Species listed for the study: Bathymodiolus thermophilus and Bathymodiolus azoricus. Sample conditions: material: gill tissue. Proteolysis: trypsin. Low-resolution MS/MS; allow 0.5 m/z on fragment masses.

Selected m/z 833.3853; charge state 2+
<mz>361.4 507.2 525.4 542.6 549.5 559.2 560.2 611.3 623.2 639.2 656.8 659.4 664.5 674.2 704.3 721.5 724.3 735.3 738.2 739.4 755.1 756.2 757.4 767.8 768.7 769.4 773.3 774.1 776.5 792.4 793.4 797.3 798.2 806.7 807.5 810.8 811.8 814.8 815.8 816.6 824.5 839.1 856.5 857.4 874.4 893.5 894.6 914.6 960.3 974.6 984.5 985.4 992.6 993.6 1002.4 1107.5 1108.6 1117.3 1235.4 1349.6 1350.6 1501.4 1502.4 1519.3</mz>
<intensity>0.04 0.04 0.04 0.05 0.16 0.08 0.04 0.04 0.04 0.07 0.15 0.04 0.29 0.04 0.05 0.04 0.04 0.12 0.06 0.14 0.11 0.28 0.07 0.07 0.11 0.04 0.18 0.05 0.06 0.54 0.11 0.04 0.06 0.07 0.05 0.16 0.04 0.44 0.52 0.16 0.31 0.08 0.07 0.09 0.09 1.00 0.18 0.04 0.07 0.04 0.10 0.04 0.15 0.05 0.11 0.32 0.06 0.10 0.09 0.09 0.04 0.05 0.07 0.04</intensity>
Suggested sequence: NSDNQDVTGADSTTIK
Assignment confidence: 99%
Modified residues: none; Elemental formula: C65H108N20O31; Monoisotopic mass: 1664.7489 Da; Explained intensity: 58%; Precursor neutral mass: 1664.756 Da; Order taken from the database: S2-D3, N4-Q5, S12-T13, T14-K16
Fragment matches: 361.4 y(3), 549.5 y(5), 664.5 y(6), 735.3 y(7), 792.4 y(8), 893.5 y(9), 992.6 y(10), 1107.5 y(11), 1349.6 y(13), 776.5 y(15)^2+, 559.2 b(5), 674.2 b(6), 773.3 b(7), 874.4 b(8), 1002.4 b(10), 974.6 y(10)-H2O, 756.2 b(7)-NH3, 857.4 b(8)-NH3, 984.5 b(10)-H2O, 824.5 parent-H2O^2+, 757.4 b(7)-NH3 iso1, 774.1 b(7) iso1, 793.4 y(8) iso1, 894.6 y(9) iso1, 993.6 y(10) iso1, 1108.6 y(11) iso1, 1350.6 y(13) iso1